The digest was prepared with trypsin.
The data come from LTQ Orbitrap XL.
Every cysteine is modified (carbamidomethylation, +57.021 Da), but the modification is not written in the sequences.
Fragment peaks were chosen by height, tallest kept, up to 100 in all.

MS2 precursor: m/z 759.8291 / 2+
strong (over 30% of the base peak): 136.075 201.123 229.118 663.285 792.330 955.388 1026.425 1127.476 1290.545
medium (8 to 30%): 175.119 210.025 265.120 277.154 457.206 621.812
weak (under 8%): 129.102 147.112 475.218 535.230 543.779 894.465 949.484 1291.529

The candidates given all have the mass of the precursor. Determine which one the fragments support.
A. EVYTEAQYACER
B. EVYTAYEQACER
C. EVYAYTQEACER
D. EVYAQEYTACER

Option: B; peptide: EVYTAYEQACER.

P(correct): 99%
Peak annotations:
* 175.119 = y1
* 535.230 = y4
* 663.285 = y5
* 792.330 = y6
* 955.388 = y7
* 1026.425 = y8
* 1127.476 = y9
* 1290.545 = y10
* 229.118 = b2
* 475.218 = b4-18
* 201.123 = a2
* 265.120 = internal-YT
* 136.075 = Imm-Y